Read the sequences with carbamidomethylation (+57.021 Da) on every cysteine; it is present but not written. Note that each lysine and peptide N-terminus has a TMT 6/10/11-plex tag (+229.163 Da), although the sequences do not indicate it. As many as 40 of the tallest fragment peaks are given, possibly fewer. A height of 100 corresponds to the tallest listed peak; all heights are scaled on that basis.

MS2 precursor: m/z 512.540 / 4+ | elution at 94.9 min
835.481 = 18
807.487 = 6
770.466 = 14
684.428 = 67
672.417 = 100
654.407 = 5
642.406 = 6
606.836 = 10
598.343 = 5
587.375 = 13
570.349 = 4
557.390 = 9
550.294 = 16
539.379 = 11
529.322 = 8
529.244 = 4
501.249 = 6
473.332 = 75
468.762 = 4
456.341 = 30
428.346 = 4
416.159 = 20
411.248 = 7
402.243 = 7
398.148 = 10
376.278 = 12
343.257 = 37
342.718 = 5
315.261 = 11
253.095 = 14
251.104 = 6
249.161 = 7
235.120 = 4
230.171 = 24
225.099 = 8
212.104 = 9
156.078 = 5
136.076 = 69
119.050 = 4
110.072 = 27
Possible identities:
1) LITDYLYDHPNPK | very high, 99%
Modifications: only the fixed ones
Theoretical neutral mass: 2046.1192 Da
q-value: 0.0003
Protein: Transcriptional regulatory protein (Dhaf_1239, B8G181)
Residues whose order the peaks leave open: none
Peak annotations:
  672.417 b4
  473.332 y2
  136.076 immonium Y
  684.428 y4
  343.257 b1
  456.341 b2
  110.072 immonium H
  230.171 tag ion
  416.159 internal YDH
  835.481 b5
  550.294 y7 2+
  253.095 internal DH
  587.375 y3
  376.278 y1
  539.379 b3-H2O
  315.261 a1
  606.836 y8 2+
  557.390 b3
  212.104 internal PN
  225.099 internal DH-CO
  411.248 y5 2+
  807.487 a5
  342.718 y4 2+
  654.407 b4-H2O
  235.120 internal HP
  468.762 y6 2+
  529.244 internal LYDH
  428.346 a2
  570.349 y3-NH3

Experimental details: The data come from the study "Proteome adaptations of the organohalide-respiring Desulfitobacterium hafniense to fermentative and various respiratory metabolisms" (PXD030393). Source species: Desulfitobacterium hafniense DCB-2. The sample: strain: DCB-2; material: cells; extract: OFF-Gel peptide fraction; fraction: 05. Protease: trypsin. Peptides were fragmented with HCD and the spectra were recorded on Orbitrap Fusion Lumos.